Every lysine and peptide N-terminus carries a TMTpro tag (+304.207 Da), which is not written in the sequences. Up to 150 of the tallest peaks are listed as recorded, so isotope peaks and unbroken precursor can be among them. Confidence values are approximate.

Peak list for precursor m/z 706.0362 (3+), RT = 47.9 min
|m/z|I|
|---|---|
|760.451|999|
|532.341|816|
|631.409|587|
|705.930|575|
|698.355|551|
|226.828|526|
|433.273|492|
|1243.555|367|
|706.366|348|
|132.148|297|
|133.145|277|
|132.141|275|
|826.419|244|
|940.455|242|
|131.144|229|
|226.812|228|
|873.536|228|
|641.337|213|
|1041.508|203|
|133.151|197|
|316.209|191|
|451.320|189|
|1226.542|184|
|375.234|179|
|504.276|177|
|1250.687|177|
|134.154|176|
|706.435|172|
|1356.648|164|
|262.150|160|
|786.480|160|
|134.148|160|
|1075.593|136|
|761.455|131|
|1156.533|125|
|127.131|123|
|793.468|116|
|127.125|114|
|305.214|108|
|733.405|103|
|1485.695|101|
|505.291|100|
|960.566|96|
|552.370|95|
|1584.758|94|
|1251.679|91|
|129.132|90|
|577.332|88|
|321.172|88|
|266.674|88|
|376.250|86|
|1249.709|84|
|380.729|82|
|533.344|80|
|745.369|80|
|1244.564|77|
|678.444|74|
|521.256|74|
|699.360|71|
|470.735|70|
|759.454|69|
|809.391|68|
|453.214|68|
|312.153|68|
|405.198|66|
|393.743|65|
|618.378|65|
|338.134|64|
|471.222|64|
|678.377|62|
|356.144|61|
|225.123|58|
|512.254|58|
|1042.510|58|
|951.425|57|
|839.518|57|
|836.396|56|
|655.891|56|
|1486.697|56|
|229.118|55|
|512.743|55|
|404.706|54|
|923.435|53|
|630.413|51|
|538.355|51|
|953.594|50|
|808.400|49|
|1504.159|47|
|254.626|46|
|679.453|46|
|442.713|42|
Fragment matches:
m/z 127.125: tag reporter
m/z 127.131: tag reporter
m/z 129.132: tag reporter
m/z 131.144: tag reporter
m/z 132.141: tag reporter
m/z 132.148: tag reporter
m/z 133.145: tag reporter
m/z 133.151: tag reporter
m/z 134.148: tag reporter
m/z 134.154: tag reporter
m/z 229.118: internal-VE
m/z 262.150: y2+
m/z 305.214: tag ion
m/z 321.172: y5++
m/z 375.234: y3+
m/z 404.706: y7-H2O++
m/z 405.198: y7-NH3++
m/z 433.273: b1+
m/z 470.735: y8++
m/z 504.276: y4+
m/z 512.254: y9-H2O++
m/z 512.743: y9-NH3++
m/z 521.256: y9++
m/z 532.341: b2+
m/z 533.344: b2+ isotope
m/z 631.409: b3+
m/z 641.337: y5+
m/z 698.355: y6+
m/z 699.360: y6+ isotope
m/z 760.451: b4+
m/z 761.455: b4+ isotope
m/z 808.400: y7-H2O+
m/z 809.391: y7-NH3+
m/z 826.419: y7+
m/z 873.536: b5+
m/z 923.435: y8-NH3+
m/z 940.455: y8+
m/z 960.566: b6+
m/z 1041.508: y9+
m/z 1042.510: y9+ isotope
m/z 1075.593: b7+
m/z 1156.533: y10+
m/z 1226.542: y11-NH3+
m/z 1243.555: y11+
m/z 1244.564: y11+ isotope
m/z 1356.648: y12+
m/z 1485.695: y13+
m/z 1486.697: y13+ isotope
m/z 1584.758: y14+
Hits:
1. QVVELSDTNQGHEISR | very high, 99%
Modified residues: only the fixed ones
Elemental formula: C82[13C]7H147N25[15N]2O32
Calculated monoisotopic mass: 2115.0881 Da
Precursor error: -0.6 ppm
Species: Bdellovibrio bacteriovorus
Observed mass: 2115.087 Da

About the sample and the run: Sample species: Bdellovibrio bacteriovorus HD100. Conditions of this sample: strain: HD100 and K-12 MG1655; material: cell pellet; genotype: wild type; medium: Ca/HEPES buffer. The sample was digested using trypsin. The instrument was Orbitrap Fusion Lumos.